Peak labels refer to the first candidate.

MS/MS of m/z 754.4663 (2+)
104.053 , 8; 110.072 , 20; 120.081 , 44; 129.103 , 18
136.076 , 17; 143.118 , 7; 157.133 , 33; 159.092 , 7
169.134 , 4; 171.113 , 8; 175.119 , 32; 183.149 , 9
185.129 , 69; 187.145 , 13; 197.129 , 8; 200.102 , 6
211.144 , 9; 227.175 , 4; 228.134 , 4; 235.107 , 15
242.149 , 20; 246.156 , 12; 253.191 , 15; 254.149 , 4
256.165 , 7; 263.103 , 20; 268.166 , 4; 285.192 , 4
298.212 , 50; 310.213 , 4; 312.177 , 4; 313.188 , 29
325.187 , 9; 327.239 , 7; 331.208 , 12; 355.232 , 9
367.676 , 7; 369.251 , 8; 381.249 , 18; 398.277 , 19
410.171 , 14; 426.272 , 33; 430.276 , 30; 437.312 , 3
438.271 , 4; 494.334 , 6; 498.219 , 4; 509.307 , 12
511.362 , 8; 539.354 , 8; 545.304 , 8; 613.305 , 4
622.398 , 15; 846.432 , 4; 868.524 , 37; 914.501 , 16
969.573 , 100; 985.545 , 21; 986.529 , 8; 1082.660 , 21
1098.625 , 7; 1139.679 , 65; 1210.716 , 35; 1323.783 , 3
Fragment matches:
969.573	y9
185.129	b2
1139.679	y11
298.212	b3
868.524	y8
1210.716	y12
426.272	b5
157.133	a2
175.119	y1
430.276	y4
1082.660	y10
242.149	int. LAG
398.277	a5
622.398	b7-H2O
355.232	int. LLAG
183.149	int. IP-CO
211.144	int. IP
369.251	b4
545.304	y5
511.362	a6
539.354	b6
171.113	int. GI
256.165	int. AAI
143.118	int. GI-CO
227.175	int. LL
Matches:
- ALLAGITIPLDAAIR 99%
Modified residues: none; Formula: C69H122N18O19; Calculated monoisotopic mass: 1506.9134 Da; Explained intensity: 60%; Cleavages seen: 9 of 14; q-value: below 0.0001; From protein: ABC transporter, permease protein (MXAN_5698, Q1D0I7)

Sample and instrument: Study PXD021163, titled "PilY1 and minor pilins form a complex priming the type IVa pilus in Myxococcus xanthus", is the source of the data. This sample is of Myxococcus xanthus DK 1622 origin. The study asks how PilY1 and four minor pilins contribute to type IVa pilus extension in Myxococcus xanthus. Label-free proteomics was used on whole-cell extracts of cells grown on CTT agar and on pull-downs of tagged PilY1.3 or PilW3 against tagged GFP controls, to find interaction partners within the pilus machine. Experimental condition: strain: DK1622 derivative. Protease used: trypsin. Instrument | Q Exactive.